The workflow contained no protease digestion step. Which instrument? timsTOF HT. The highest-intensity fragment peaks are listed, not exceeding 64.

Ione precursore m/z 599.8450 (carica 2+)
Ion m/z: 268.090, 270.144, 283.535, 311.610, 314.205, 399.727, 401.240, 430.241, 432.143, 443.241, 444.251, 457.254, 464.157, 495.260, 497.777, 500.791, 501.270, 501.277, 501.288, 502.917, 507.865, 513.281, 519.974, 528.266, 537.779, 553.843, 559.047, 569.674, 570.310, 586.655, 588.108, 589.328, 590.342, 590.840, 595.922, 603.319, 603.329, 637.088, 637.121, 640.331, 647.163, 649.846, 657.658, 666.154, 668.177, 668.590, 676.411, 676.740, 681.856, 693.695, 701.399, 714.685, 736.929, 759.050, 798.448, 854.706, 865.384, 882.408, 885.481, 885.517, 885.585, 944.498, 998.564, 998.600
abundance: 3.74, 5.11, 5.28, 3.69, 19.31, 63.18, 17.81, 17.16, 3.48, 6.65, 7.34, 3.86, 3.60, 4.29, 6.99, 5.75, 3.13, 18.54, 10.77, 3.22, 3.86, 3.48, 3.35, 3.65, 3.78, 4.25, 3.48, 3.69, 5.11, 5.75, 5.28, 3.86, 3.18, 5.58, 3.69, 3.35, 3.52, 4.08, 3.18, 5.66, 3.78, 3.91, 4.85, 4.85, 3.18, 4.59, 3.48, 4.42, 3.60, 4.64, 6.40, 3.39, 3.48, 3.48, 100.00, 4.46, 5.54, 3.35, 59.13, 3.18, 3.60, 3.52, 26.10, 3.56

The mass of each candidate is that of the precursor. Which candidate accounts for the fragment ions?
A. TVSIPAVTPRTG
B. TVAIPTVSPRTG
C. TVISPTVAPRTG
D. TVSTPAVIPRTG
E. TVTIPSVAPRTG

Answer: C
Tally of matched b and y ions: 6 for A, 2 for B, 10 for C, 2 for D and 3 for E.

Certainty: confident
Interpreted peaks: 430.241 [y4], 501.277 [y5 +A], 701.399 [y7 +TV], 798.448 [y8 +P], 399.727 [y8 2+], 885.481 [y9 +S], 443.241 [y9 2+], 998.564 [y10 +I], 314.205 [b3 +TVI], 401.240 [b4 +S], 590.840 [p-H2O 2+]